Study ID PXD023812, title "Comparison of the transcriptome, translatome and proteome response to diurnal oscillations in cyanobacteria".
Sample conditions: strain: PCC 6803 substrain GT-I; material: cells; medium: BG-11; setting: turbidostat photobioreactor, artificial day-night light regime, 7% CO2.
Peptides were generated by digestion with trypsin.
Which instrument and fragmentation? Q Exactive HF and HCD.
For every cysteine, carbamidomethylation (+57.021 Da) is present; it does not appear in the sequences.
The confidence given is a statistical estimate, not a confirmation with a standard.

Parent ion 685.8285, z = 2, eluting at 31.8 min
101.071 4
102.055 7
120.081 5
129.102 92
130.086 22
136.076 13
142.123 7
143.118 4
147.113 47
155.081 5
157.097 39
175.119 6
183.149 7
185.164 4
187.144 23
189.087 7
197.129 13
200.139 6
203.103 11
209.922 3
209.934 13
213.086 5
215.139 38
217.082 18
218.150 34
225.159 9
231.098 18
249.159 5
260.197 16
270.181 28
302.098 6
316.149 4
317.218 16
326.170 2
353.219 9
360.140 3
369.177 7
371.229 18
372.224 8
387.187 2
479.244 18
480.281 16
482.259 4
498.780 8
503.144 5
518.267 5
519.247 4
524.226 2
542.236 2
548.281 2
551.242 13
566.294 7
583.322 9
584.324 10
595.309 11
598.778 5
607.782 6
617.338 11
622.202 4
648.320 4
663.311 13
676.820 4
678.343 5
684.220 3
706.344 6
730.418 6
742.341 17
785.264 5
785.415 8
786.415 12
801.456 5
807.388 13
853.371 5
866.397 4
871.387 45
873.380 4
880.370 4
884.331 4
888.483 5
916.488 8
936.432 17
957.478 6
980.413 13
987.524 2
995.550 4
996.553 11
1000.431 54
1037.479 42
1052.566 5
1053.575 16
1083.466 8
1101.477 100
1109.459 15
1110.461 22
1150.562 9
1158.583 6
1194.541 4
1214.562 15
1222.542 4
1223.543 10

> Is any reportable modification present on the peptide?
Yes: oxidation on M7.

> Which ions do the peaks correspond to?
ion	m/z
imm E	102.055
a_2	129.102
y_1-17	130.086
imm Y	136.076
y_1	147.113
b_2	157.097
int IT-28	187.144
int IT-18	197.129
y_2-18	200.139
int TE-28	203.103
int TE-18	213.086
int IT	215.139
y_2	218.150
int TE	231.098
b_3	270.181
y_3	317.218
b_4-18	353.219
int TEE	360.140
b_4	371.229
y_4	480.281
b_5-18	482.259
y_9-64(2+)	519.247
y_9-18(2+)	542.236
y_9(2+)	551.242
y_5	595.309
y_10-18(2+)	598.778
y_10(2+)	607.782
prec-18(2+)	676.820
y_6-64	678.343
y_6	742.341
y_7-64	807.388
y_7-18	853.371
y_7	871.387
y_8-64	936.432
y_8	1000.431
y_9-64	1037.479
y_9-18	1083.466
y_9	1101.477
y_10-64	1150.562
y_10	1214.562

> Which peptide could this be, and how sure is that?
GVITEEM(+15.99)DYVAK (prob. 0.99)
Another precursor seems to contribute: TDVGPITTPNPQK (2+), giving b_2 217.082, b_3 316.149, y_3 372.224, y_5 583.322, y_7 785.415, y_9 995.550